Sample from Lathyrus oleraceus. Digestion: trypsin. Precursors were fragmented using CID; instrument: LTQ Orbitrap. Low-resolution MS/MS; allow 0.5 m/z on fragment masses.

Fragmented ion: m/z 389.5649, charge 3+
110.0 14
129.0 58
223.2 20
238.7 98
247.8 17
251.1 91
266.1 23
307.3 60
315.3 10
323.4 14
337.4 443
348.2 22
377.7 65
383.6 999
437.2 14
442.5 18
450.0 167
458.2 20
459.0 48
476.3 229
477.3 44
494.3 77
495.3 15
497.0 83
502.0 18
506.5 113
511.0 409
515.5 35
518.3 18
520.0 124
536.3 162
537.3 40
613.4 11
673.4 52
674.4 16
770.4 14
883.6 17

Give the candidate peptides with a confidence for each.
HLSVVHPIHK (prob. 0.99)

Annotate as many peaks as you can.
y4	494.3
y8^2	459.0
y9^2	515.5
b2	251.1
b5	536.3
b6	673.4
b6^2	337.4
b7	770.4
b8	883.6
b9^2	511.0
y1-H2O	129.0
y2-H2O	266.1
y4-H2O	476.3
y5-H2O^2	307.3
y8-H2O^2	450.0
y9-H2O^2	506.5
a2	223.2
y6-NH3^3 or y4-H2O^2	238.7
parent-H2O^3	383.6
y4+i	495.3
b5+i	537.3
b6+i	674.4